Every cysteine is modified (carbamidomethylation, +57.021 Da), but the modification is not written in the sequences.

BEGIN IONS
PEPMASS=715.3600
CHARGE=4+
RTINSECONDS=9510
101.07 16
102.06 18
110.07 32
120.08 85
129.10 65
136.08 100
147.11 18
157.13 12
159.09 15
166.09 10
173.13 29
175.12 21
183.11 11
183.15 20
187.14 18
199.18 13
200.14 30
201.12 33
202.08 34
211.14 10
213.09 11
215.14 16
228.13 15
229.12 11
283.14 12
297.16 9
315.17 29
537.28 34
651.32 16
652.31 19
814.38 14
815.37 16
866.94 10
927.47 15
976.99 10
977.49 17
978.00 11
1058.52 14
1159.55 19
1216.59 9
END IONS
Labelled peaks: [(175.12, "y1 +R"), (537.28, "y5"), (651.32, "y6 +N"), (814.38, "y7 +Y"), (927.47, "y8 +L"), (866.94, "y15²⁺"), (976.99, "y17²⁺ +GY"), (1058.52, "y18²⁺ +Y"), (1159.55, "y20²⁺ +SD"), (201.12, "b2 +IS"), (315.17, "b3 +N"), (183.11, "b2-H2O"), (297.16, "b3-H2O"), (173.13, "a2"), (200.14, "int(NL-CO)"), (202.08, "int(SN)"), (228.13, "int(NL)"), (229.12, "int(EV)"), (102.06, "Imm-E"), (110.07, "Imm-H"), (120.08, "Imm-F"), (136.08, "Imm-Y"), (977.49, "y17²⁺ 13C")]
Likeliest peptide: ISNLLSDYGYHLRGNEVLYNGFTGR
Estimated confidence: highly likely, 90%
Could also be: n/a
Chemical formula: C128H192N36O39
Monoisotopic mass: 2857.4147 Da
Precursor error: -1.3 ppm
Explained intensity: 68%
Backbone bonds with an ion: 11 of 24
Protein: DNA-directed RNA polymerase II subunit RPB2 (POLR2B, P30876)
Location: 1011-1035
Species: Homo sapiens
Order not fixed by the main ion series: I1-S2, S6-D7, G9-Y10, H11-V17, G21-G24

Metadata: The biological source of the sample is Homo sapiens. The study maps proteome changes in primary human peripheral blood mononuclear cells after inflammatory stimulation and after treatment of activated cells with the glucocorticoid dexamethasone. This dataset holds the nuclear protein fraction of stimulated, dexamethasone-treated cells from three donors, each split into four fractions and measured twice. The sample: material: peripheral blood mononuclear cells; treatment: inflammatory stimulation plus dexamethasone; extract: nuclear proteins; method: Q Exactive LC-MS/MS. Proteins were cut into peptides with trypsin. For these spectra the fragmentation method was HCD.